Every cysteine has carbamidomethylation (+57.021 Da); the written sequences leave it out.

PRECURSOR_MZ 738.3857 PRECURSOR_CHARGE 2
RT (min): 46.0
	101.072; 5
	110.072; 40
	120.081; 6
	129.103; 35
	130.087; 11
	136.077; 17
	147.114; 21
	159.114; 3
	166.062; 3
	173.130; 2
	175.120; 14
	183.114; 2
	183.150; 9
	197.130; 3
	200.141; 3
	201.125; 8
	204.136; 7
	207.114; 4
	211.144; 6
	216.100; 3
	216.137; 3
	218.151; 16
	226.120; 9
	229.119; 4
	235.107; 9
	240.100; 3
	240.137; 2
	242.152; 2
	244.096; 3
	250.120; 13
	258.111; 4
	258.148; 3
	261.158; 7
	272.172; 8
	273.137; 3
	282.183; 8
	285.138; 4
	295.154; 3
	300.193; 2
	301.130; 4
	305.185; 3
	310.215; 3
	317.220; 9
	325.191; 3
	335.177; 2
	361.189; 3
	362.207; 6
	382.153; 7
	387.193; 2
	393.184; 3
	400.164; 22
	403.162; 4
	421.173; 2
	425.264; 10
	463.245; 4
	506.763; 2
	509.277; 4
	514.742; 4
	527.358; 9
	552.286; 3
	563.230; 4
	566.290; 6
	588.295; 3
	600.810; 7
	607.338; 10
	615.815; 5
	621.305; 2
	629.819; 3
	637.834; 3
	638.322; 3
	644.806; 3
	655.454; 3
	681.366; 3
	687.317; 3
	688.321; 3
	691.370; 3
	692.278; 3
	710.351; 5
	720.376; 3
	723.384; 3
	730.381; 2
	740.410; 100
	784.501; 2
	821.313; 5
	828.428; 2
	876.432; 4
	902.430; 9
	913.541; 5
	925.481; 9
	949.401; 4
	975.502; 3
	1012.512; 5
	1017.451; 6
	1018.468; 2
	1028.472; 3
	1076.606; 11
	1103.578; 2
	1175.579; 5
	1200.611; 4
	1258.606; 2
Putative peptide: DFHYEEKPIVAK (prob. 99%)
Modifications: none | Calculated mass: 1474.7456 Da | Precursor error: +7.6 ppm | Backbone bonds with an ion: 9 of 11 | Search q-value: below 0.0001 | Source protein: SEC14 cytosolic factor (SEC14, P46250) | Position in protein: 94-105 | Measured neutral mass: 1474.757 Da | Stretches of unproven order: D1-F2, P8-I9
Assigned peaks: 147.114 [y1]; 218.151 [y2]; 317.220 [y3]; 527.358 [y5]; 655.454 [y6]; 784.501 [y7]; 913.541 [y8]; 1076.606 [y9]; 607.338 [y10²⁺]; 400.164 [b3]; 563.230 [b4]; 692.278 [b5]; 821.313 [b6]; 949.401 [b7]; 1258.606 [b10]; 629.819 [b10²⁺]; 129.103 [y1-H2O]; 130.087 [y1-NH3]; 200.141 [y2-H2O]; 201.125 [y2-NH3]; 300.193 [y3-NH3]; 382.153 [b3-H2O]; 621.305 [b10-NH3²⁺]; 235.107 [a2]; 310.215 [PIV internal]; 387.193 [EEK internal]; 110.072 [imm(H)]; 120.081 [imm(F)]; 136.077 [imm(Y)]

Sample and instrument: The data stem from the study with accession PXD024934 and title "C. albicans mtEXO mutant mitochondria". The sample was taken from Candida albicans. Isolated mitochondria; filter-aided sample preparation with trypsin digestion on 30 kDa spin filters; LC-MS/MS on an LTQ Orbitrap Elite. Proteins were digested with trypsin. MS2 spectra: HCD, acquired on LTQ Orbitrap Elite.